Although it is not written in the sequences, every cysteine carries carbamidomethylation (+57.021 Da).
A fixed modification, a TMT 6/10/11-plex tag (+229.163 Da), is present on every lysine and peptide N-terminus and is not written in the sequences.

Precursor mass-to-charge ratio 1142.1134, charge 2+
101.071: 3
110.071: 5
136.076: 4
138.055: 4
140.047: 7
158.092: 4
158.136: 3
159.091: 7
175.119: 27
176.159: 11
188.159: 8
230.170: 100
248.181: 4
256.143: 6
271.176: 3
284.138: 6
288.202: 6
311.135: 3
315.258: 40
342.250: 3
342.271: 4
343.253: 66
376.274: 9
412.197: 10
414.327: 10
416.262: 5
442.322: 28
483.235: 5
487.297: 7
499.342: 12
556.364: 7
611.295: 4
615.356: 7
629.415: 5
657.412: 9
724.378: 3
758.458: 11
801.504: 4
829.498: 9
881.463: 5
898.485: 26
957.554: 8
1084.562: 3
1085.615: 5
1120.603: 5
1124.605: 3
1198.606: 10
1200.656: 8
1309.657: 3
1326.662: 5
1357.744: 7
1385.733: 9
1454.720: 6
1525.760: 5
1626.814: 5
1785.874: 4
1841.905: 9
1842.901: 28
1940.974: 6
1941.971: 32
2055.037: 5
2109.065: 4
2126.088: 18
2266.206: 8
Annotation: Q immonium (101.07); y(1)-NH3 (158.09); W immonium (159.09); y(1) (175.12); tag ion (230.17); int. WP-CO (256.14); y(2)-NH3 (271.18); int. WP (284.14); y(2) (288.20); a(1) (315.26); b(1) (343.25); int. PWQ (412.20); a(2) (414.33); y(3) (416.26); b(2) (442.32); int. PWQA (483.24); y(4) (487.30); b(3) (499.34); b(4) (556.36); int. PWQAQ (611.30); y(5) (615.36); a(5) (629.42); b(5) (657.41); int. PWQAQL (724.38); b(6) (758.46); a(7) (801.50); b(7) (829.50); y(7)-NH3 (881.46); y(7) (898.49); b(8) (957.55); y(8) (1084.56); b(9) (1085.62); y(10) (1198.61); y(11) (1326.66); a(12) (1357.74); b(12) (1385.73); y(12) (1454.72); y(13) (1525.76); y(14) (1626.81); y(17) (1841.91); y(18) (1940.97)
Candidate: IVGGTTAQQGGWPWQAQLR, 99%
Calculated mass: 2282.2123 Da
Cleavages seen: 16 of 18
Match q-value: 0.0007
Source protein: Peptidase S1 domain-containing protein (NEMVEDRAFT_v1g101093, A7S1T0)
Protein positions: 18-36
Species: Nematostella vectensis
Observed mass: 2282.212 Da
Stretches of unproven order: P13-W14

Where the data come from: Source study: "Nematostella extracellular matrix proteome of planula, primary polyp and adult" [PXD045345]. The sample material stems from Nematostella vectensis. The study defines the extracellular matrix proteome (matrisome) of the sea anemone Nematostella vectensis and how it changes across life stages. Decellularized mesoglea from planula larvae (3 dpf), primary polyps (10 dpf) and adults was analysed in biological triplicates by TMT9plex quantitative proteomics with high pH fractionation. The sample: material: decellularized mesoglea (extracellular matrix). Peptides were produced with trypsin as the protease. Instrument | Q Exactive.